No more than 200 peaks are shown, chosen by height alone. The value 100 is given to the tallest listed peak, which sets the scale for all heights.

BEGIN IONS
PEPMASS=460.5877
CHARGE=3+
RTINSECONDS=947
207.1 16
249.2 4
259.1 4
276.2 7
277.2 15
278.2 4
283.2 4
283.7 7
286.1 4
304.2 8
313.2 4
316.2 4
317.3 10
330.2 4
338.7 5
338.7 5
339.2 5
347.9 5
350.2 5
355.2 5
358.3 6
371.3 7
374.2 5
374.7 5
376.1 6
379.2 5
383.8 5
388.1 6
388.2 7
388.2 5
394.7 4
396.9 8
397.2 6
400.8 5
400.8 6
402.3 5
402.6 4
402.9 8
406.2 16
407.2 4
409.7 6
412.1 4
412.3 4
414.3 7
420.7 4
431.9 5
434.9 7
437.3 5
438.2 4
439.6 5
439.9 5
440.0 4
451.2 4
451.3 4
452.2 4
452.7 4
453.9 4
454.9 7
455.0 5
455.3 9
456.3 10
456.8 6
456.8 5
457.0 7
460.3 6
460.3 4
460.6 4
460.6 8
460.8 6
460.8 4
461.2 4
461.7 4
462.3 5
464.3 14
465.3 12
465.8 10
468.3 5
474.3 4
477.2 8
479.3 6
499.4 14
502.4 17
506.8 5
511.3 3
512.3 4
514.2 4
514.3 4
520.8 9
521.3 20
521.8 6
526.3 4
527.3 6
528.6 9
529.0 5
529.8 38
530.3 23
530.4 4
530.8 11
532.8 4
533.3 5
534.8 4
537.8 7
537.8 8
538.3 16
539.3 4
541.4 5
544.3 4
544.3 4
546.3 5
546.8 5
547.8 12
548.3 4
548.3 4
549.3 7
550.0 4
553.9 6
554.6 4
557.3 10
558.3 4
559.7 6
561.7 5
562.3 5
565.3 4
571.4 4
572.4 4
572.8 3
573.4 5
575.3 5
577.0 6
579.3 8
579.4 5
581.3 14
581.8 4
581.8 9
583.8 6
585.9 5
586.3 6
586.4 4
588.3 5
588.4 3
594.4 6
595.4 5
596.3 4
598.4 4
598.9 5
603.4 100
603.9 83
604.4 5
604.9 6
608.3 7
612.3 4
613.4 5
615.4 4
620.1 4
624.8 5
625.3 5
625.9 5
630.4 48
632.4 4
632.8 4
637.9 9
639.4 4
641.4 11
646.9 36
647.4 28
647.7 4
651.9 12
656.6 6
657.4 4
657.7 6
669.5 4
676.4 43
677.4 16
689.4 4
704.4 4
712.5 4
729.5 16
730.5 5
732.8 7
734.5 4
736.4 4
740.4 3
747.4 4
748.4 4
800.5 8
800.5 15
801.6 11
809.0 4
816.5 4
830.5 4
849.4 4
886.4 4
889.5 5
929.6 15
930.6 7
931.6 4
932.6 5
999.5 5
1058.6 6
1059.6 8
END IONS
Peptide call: SSFEEAVKGKGKL
Confidence in the match: high
Modified residues: none | Formula: C61H102N16O20 | Calculated mass: 1378.7456 Da | Protein: Receptor-type tyrosine-protein phosphatase zeta (PTPRZ1, P23471) | Protein positions: 164-176 | Species: Homo sapiens | Precursor neutral mass: 1378.741 Da | Order taken from the database: G9-K10, G11-L13
Ions assigned:
- 317.3: y3
- 502.4: y5
- 630.4: y6
- 729.5: y7
- 800.5: y8
- 929.6: y9
- 1058.6: y10
- 529.8: y10²⁺
- 603.4: y11²⁺
- 646.9: y12²⁺
- 451.2: b4
- 456.3: y9-H2O²⁺
- 520.8: y10-H2O²⁺
- 637.9: y12-H2O²⁺
- 730.5: y7 iso1
- 930.6: y9 iso1

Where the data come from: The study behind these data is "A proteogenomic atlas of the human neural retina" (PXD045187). Organism of origin: Homo sapiens. Retina homogenised, reduced/alkylated, in-solution digestion with trypsin, chymotrypsin or LysC+AspN; Evosep One C18 (30 samples/day), timsTOF Pro 2, positive mode dda-PASEF. Digestion was done with chymotrypsin. Tandem mass spectra were obtained on timsTOF Pro 2. Fragment tolerance: 0.5 m/z.